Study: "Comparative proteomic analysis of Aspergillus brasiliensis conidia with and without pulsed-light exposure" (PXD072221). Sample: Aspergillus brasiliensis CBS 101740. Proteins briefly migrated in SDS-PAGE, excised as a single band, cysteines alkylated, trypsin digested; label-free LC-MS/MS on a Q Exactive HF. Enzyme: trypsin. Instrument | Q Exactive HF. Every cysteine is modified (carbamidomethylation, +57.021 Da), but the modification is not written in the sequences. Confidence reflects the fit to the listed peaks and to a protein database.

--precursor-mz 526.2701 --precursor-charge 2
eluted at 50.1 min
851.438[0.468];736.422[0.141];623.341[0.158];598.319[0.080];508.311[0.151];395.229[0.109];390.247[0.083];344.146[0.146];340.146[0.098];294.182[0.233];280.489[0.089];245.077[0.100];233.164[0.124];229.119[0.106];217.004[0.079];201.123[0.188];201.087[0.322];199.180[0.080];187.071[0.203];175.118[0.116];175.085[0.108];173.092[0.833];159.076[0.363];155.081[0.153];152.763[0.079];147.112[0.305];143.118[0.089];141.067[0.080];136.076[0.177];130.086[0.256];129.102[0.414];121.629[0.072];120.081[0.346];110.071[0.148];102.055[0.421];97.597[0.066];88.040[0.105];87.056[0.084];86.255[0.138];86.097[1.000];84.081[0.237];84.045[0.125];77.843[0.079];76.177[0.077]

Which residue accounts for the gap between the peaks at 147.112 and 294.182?
The interval measures 147.070 and matches phenylalanine (F), residue mass 147.068.

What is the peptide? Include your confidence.
AEDIDLTFK (99%)

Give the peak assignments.
  84.045 imm(E-18)
  84.081 imm(K-17)
  86.097 imm(L/I)
  88.040 imm(D)
  102.055 imm(E)
  120.081 imm(F)
  129.102 y1-18
  130.086 y1-17
  147.112 y1
  173.092 a2
  201.087 b2
  201.123 int DI-28
  229.119 int DI
  245.077 int ED
  294.182 y2
  344.146 int DID
  395.229 y3
  508.311 y4
  623.341 y5
  736.422 y6
  851.438 y7

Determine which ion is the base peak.
Assignment for m/z 86.097: imm(L/I), i.e. the immonium ion of leucine or isoleucine.